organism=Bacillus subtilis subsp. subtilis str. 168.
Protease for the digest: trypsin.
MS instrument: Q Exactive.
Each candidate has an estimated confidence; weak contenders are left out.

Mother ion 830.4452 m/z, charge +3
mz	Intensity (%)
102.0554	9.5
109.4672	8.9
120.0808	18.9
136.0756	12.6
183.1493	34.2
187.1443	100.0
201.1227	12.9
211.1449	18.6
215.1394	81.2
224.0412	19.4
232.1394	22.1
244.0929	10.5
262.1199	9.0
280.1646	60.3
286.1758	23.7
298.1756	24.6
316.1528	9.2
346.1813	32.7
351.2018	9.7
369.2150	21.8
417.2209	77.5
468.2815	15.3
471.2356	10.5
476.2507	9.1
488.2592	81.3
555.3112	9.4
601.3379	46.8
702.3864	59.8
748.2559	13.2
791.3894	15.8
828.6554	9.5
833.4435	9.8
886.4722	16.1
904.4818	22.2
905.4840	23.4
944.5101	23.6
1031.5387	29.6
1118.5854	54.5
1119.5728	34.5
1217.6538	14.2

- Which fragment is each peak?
  187.1443 -> a2; 488.2592 -> y5; 215.1394 -> b2; 417.2209 -> y4; 280.1646 -> int PIS-H2O; 702.3864 -> y7; 1118.5854 -> y11; 601.3379 -> y6; 183.1493 -> int IP-CO; 346.1813 -> y3; 1031.5387 -> y10; 298.1756 -> int PIS; 286.1758 -> b3; 944.5101 -> y9; 905.4840 -> b8 iso1; 904.4818 -> b8; 232.1394 -> y2; 369.2150 -> int PISA; 211.1449 -> int IP; 886.4722 -> b8-H2O; 791.3894 -> b7; 468.2815 -> int PISAV; 1217.6538 -> y12; 201.1227 -> int SL; 471.2356 -> y5-NH3; 102.0554 -> imm. E; 555.3112 -> int PISAVS; 316.1528 -> int SLD; 476.2507 -> b4; 262.1199 -> int AW[+3.9949]

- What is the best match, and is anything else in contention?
  TLAW[+3.9949]SLDIPISAVSSLETLAANGR, probability 90%

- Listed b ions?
  b2, b3, b4, b7 and b8.